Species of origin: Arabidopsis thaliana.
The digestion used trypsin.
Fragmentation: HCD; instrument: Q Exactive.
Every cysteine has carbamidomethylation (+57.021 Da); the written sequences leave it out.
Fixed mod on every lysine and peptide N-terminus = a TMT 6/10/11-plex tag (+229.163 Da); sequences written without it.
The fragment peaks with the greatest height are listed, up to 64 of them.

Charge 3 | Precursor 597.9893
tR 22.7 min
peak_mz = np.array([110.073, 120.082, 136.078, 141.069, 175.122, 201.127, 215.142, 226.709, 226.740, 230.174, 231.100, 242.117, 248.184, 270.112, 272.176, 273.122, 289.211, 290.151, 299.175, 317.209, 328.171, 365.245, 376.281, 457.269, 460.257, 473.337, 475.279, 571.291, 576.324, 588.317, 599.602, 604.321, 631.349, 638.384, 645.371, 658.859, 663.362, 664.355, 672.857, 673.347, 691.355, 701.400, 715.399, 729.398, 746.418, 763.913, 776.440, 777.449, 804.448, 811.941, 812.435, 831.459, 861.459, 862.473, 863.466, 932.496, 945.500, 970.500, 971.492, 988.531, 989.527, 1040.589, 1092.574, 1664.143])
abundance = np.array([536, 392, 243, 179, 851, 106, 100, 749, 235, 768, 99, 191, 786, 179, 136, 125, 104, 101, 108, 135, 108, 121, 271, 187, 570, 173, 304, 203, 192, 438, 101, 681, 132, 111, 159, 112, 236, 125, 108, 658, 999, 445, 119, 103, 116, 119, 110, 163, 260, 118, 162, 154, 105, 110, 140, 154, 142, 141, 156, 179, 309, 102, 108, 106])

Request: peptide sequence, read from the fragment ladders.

The 3+ precursor at m/z 597.9893 corresponds to a neutral mass of 1790.946 Da.

The y series goes from the C-terminus, and its starting value is water plus a proton (19.018):
y1 175.122: +156.104 = R
y2 290.151: +115.029 = D
y4 460.257: +170.106 = a mass that would fit A + V, or G + L/I
y5 588.317: +128.060 = Q
y6 701.400: +113.083 = L/I
y? 988.531: +287.131 = a mass that would fit M + R, or T + W
From the end of the y ladder to the whole peptide (MH+): 803.42 = a gap (residues unknown)

b ladder as read from the N-terminus, with a proton (1.007) as the base:
b1 317.209: +316.202 = S with the terminal +229.16
b3 475.279: +158.070 = a mass that would fit A + S, or G + T
b4 604.321: +129.042 = E
b5 691.355: +87.034 = S
b6 804.448: +113.093 = L/I
b7 861.459: +57.011 = G

From b 861.459, y 701.400 and the neutral mass: 230.10 = a mass that would fit E + T, or M + V

These steps get as far as S(158.070 Da)ESLG(230.10 Da)LQ(170.106 Da)DR, leaving the gaps open. Each L may be isoleucine.

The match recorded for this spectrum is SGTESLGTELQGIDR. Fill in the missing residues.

The gap of 158.070 is GT, calculated 158.069.
The gap of 230.10 is TE, calculated 230.090.
The gap of 170.106 is GI, calculated 170.106.
The peptide's calculated mass is 1790.921 Da.

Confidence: very strong, 99%
Interpreted peaks: 175.122 (y1); 290.151 (y2); 460.257 (y4); 588.317 (y5); 701.400 (y6); 988.531 (y9); 317.209 (b1); 475.279 (b3); 604.321 (b4); 691.355 (b5); 804.448 (b6); 861.459 (b7); 273.122 (y2-17); 571.291 (y5-17); 812.435 (y7-18); 970.500 (y9-18); 971.492 (y9-17); 457.269 (b3-18); 673.347 (b5-18); 289.211 (a1); 576.324 (a4); 663.362 (a5); 776.440 (a6); 201.127 (SL internal); 231.100 (TE internal); 299.175 (LQG internal); 230.174 (cleaved tag); 664.355 (a5 isotope); 862.473 (b7 isotope)